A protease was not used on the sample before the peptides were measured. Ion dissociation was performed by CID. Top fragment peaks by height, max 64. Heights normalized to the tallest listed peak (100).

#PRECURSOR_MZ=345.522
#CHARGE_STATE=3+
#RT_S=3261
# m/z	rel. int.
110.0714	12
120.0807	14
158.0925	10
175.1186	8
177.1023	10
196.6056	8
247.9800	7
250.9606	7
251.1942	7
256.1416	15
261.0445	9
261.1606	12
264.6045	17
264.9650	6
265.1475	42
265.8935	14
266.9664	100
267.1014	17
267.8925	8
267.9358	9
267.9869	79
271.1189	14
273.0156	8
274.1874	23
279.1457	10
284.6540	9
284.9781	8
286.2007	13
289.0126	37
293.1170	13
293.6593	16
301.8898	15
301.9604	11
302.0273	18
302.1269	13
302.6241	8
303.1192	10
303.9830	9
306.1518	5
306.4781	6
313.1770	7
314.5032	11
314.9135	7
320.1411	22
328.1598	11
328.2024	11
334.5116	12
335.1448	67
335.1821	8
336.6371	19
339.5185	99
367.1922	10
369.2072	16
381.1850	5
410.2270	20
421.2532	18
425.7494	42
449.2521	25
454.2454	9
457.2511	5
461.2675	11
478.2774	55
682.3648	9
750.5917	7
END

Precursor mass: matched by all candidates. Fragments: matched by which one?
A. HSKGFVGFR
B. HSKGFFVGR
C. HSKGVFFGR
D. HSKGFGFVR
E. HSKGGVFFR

D - HSKGFGFVR. Number of matched b and y ions: 7 for A, 7 for B, 5 for C, 10 for D and 5 for E.

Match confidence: 0.99
Peak labels: [(339.5185, "p-H2O 3+"), (478.2774, "y4"), (449.2521, "y8 2+"), (274.1874, "y2"), (421.2532, "y3"), (120.0807, "imm(F)"), (110.0714, "imm(H)"), (279.1457, "b5 2+"), (177.1023, "b3 2+"), (158.0925, "y1-NH3"), (682.3648, "y6"), (175.1186, "y1"), (335.1821, "b3-H2O"), (196.6056, "b4-H2O 2+"), (313.1770, "y5 2+"), (381.1850, "b7 2+")]